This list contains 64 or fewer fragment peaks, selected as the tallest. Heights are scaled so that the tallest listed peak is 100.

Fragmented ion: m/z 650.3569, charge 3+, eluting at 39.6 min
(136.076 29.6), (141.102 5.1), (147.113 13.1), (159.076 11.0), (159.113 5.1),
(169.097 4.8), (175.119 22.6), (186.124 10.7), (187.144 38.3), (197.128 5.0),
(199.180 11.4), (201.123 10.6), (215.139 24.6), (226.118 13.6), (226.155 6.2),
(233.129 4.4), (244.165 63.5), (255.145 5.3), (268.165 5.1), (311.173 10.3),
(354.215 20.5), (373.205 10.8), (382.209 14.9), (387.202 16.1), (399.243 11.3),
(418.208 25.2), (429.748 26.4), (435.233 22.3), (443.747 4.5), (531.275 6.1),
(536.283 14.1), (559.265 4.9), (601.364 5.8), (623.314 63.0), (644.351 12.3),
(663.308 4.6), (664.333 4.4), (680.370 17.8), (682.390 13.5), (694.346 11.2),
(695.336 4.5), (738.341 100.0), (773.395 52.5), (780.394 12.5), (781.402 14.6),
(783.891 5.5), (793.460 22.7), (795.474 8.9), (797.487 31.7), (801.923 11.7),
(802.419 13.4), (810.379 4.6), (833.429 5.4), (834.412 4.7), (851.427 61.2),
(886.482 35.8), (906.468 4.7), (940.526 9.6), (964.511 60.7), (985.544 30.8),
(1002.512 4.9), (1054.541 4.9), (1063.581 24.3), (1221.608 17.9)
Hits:
#1 TLVK[+57.0215]NC[+57.0215]IVLIDSTPYR: 0.60
#2 something else: 0.40
Measured neutral mass: 1948.049 Da
Fragment matches:
(136.076 29.6) (immonium Y), (141.102 5.1) (n/a), (147.113 13.1) (n/a), (159.076 11.0) (n/a), (159.113 5.1) (n/a),
(169.097 4.8) (n/a), (175.119 22.6) (y1), (186.124 10.7) (n/a), (187.144 38.3) (a2), (197.128 5.0) (b2-H2O),
(199.180 11.4) (n/a), (201.123 10.6) (n/a), (215.139 24.6) (b2), (226.118 13.6) (n/a), (226.155 6.2) (n/a),
(233.129 4.4) (n/a), (244.165 63.5) (n/a), (255.145 5.3) (n/a), (268.165 5.1) (n/a), (311.173 10.3) (n/a),
(354.215 20.5) (n/a), (373.205 10.8) (n/a), (382.209 14.9) (n/a), (387.202 16.1) (b6²⁺), (399.243 11.3) (n/a),
(418.208 25.2) (y3-NH3), (429.748 26.4) (n/a), (435.233 22.3) (y3), (443.747 4.5) (b7²⁺), (531.275 6.1) (n/a),
(536.283 14.1) (y4), (559.265 4.9) (int(VK[+57.0215]NC[+57.0215])), (601.364 5.8) (n/a), (623.314 63.0) (y5), (644.351 12.3) (p-H2O³⁺),
(663.308 4.6) (n/a), (664.333 4.4) (n/a), (680.370 17.8) (n/a), (682.390 13.5) (n/a), (694.346 11.2) (n/a),
(695.336 4.5) (n/a), (738.341 100.0) (y6), (773.395 52.5) (b6), (780.394 12.5) (n/a), (781.402 14.6) (n/a),
(783.891 5.5) (n/a), (793.460 22.7) (n/a), (795.474 8.9) (n/a), (797.487 31.7) (n/a), (801.923 11.7) (n/a),
(802.419 13.4) (n/a), (810.379 4.6) (n/a), (833.429 5.4) (n/a), (834.412 4.7) (n/a), (851.427 61.2) (y7),
(886.482 35.8) (b7), (906.468 4.7) (n/a), (940.526 9.6) (n/a), (964.511 60.7) (y8), (985.544 30.8) (b8),
(1002.512 4.9) (n/a), (1054.541 4.9) (n/a), (1063.581 24.3) (y9), (1221.608 17.9) (n/a)

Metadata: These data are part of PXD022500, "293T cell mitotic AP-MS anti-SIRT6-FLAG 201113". In terms of species, the sample is from Homo sapiens. Paclitaxel-arrested 293T cells lysed, anti-FLAG immunoprecipitation, SDS-PAGE, in-gel tryptic digestion; nano-LC C18 120 min gradient, Q Exactive HF-X DDA, ion trap CID MS/MS; Sequest HT/Proteome Discoverer and SAINT scoring. Proteins were digested with trypsin. Fragmentation was carried out by HCD.